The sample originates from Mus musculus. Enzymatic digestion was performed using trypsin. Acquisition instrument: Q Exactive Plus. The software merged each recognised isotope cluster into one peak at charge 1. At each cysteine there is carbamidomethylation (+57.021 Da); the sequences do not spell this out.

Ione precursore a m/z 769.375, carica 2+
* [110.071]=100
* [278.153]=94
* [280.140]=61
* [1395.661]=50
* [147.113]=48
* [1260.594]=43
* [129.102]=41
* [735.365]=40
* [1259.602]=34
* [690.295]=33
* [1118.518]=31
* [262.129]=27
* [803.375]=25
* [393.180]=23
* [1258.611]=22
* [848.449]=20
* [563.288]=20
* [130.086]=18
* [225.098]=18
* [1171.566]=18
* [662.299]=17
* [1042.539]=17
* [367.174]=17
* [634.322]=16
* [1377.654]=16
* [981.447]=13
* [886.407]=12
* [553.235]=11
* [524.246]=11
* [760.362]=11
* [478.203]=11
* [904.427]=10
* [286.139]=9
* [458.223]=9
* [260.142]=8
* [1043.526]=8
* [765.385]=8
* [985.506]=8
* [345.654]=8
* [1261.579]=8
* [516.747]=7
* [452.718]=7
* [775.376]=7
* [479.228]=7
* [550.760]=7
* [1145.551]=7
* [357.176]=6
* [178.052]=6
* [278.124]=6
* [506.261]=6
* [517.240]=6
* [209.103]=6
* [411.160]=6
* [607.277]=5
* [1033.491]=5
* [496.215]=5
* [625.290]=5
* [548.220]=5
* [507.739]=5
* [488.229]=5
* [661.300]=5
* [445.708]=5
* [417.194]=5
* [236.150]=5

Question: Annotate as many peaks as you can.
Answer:
m/z 110.071: imm. H
m/z 129.102: y1-H2O
m/z 130.086: y1-NH3
m/z 147.113: y1
m/z 209.103: internal AH
m/z 225.098: internal HS
m/z 260.142: y2-H2O
m/z 262.129: b3-H2O
m/z 278.153: y2
m/z 280.140: b3
m/z 286.139: internal GLD
m/z 345.654: b7 2+
m/z 357.176: internal AGLD
m/z 367.174: b4
m/z 393.180: y3
m/z 411.160: internal HSEG
m/z 452.718: b9 2+
m/z 478.203: b5-H2O
m/z 479.228: b10-H2O 2+
m/z 488.229: b10 2+
m/z 496.215: b5
m/z 506.261: y4
m/z 507.739: b11-H2O 2+
m/z 516.747: b11 2+
m/z 553.235: b6
m/z 563.288: y5
m/z 634.322: y6
m/z 662.299: a7
m/z 690.295: b7
m/z 735.365: y7
m/z 760.362: parent-H2O 2+
m/z 803.375: b8
m/z 848.449: y8
m/z 886.407: b9-H2O
m/z 904.427: b9
m/z 985.506: y9
m/z 1042.539: y10
m/z 1145.551: b12
m/z 1171.566: y11
m/z 1258.611: y12
m/z 1260.594: b13
m/z 1377.654: y13-H2O
m/z 1395.661: y13

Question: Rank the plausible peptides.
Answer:
1) AAHSEGHITAGLDMK | confident

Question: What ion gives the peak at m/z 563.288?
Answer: m/z 563.288, ion y5, the last 5 residues (GLDMK), charge 1+.